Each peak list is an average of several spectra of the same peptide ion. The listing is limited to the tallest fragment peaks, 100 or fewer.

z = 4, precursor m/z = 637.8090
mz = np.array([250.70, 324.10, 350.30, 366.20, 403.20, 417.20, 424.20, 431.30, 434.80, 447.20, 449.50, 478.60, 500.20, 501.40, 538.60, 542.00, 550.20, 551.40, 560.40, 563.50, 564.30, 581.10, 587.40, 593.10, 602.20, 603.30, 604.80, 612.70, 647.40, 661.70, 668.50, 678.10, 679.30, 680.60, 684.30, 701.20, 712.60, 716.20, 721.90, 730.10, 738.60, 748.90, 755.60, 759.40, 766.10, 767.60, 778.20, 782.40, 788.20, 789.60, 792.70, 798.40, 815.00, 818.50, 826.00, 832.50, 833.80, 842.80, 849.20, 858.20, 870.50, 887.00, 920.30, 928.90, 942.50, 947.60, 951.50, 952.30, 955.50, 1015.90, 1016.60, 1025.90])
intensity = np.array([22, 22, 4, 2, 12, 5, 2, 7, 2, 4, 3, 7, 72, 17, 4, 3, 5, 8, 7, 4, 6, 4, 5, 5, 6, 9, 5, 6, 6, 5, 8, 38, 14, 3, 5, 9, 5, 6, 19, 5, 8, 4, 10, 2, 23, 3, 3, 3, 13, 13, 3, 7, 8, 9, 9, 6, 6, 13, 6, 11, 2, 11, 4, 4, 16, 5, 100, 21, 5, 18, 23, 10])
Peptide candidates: {"HEVALEYLFEHYPSGEFPIDR": "firm, 99%"}
Mods: none
Chemical formula: C119H166N28O35
Theoretical neutral mass: 2547.2070 Da
Bond coverage: 9 of 20
Protein match: Phosphatidylinositol 4-kinase stt4 (stt4, Q9USR3)
Organism: Schizosaccharomyces pombe
Residues whose order the peaks leave open: H1-V3, A4-L5, E6-L8, F9-P13, I19-R21
Assigned peaks:
250.70 y4 2+
324.10 y5 2+
366.20 b3
403.20 y3
500.20 y4
501.40 y4 M+1
550.20 b5
647.40 y5
815.00 b13 2+
858.20 b14 2+
887.00 b15 2+
920.30 y8
942.50 b16-H2O 2+
951.50 b16 2+
955.50 b8
1015.90 b17-H2O 2+

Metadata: Source organism: Schizosaccharomyces pombe. Fragmentation method: CID. The fragment scans are low resolution (about ±0.5 m/z).